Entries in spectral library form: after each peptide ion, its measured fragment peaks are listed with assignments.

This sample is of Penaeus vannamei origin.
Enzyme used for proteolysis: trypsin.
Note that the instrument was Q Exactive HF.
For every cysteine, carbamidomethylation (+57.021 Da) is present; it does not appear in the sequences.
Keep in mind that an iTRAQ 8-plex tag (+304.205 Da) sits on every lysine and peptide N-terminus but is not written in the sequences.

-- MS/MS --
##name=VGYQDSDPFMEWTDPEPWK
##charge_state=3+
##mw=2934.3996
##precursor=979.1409
|peak_mz|RelativeIntensity|annotation|
|---:|---:|---:|
|104.053|10|imm M|
|130.065|18||
|132.081|8||
|143.099|10||
|145.099|15||
|145.110|4||
|147.076|4||
|159.092|71|imm W|
|163.110|5||
|185.091|4|int(DP-CO)|
|199.108|14|int(PE-CO)|
|201.182|22||
|213.087|5|int(DP)|
|217.134|23|int(PF-CO)|
|219.192|23||
|227.102|23|int(PE)|
|245.129|15|int(PF)|
|253.077|12||
|256.143|9|int(PW-CO)|
|261.090|14|int(ME)|
|270.127|4||
|284.139|8|int(PW)|
|288.135|6|int(WT)|
|298.117|7||
|305.210|15|intact tag|
|315.166|11||
|324.116|8|int(DPE-H2O)|
|342.128|4|int(DPE)|
|367.727|48|y3^2+|
|376.170|6|int(PFM)|
|376.283|5|a1|
|385.146|4||
|386.133|6||
|403.161|5|int(WTD)|
|404.279|45|b1|
|451.315|56|y1|
|461.300|11|b2|
|480.776|9|y5^2+|
|505.211|15|int(PFME)|
|516.263|4||
|535.260|6||
|583.784|33||
|596.365|4|a3|
|624.364|13|b3|
|637.395|15|y2|
|733.446|6||
|734.448|100|y3|
|742.362|9||
|752.423|13|b4|
|845.477|6|y4-H2O|
|863.492|5|y4|
|867.450|17|b5|
|954.483|8|b6|
|959.556|5||
|960.544|80|y5|
|1051.497|8|b7-H2O|
|1068.504|5||
|1069.509|92|b7|
|1075.572|13|y6|
|1176.615|12|y7|
|1285.634|4|a9|
|1313.631|21|b9|
|1444.662|7|b10|
|1573.707|13|b11|
Estimated confidence: 0.99

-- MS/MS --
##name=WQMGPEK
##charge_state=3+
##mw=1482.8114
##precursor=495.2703
|peak_mz|RelativeIntensity|annotation|
|---:|---:|---:|
|101.071|10|imm Q|
|104.053|16|imm M|
|110.072|8||
|127.087|11||
|130.065|13||
|139.087|12||
|141.093|20||
|143.099|8||
|145.100|14||
|147.110|17||
|149.116|14||
|153.107|13||
|155.081|10||
|157.097|9||
|158.081|20||
|159.091|11|imm W|
|159.104|7||
|160.088|22||
|170.116|8||
|199.107|8||
|201.182|16||
|203.183|22||
|205.190|14||
|217.098|7||
|219.092|7||
|219.193|17||
|221.194|26||
|223.201|19||
|227.103|9||
|227.176|7||
|234.124|42||
|246.147|8||
|250.133|12||
|253.078|9||
|262.118|11||
|263.083|7||
|277.154|7||
|305.207|26|intact tag|
|339.207|19|y3^2+|
|352.206|10||
|369.256|7||
|375.236|10||
|393.246|88||
|395.288|7||
|403.693|15||
|404.273|8||
|436.217|15||
|451.313|92|y1|
|452.274|8||
|454.230|100||
|463.296|7|a1|
|465.259|11||
|477.258|23||
|491.287|23|b1|
|508.319|11||
|562.345|20|y2-H2O|
|572.834|7||
|580.357|30|y2|
|619.347|34|b2|
|677.405|15|y3|
|678.378|7||
|727.423|18||
|734.429|16|y4|
|791.530|8||
Estimated confidence: 0.90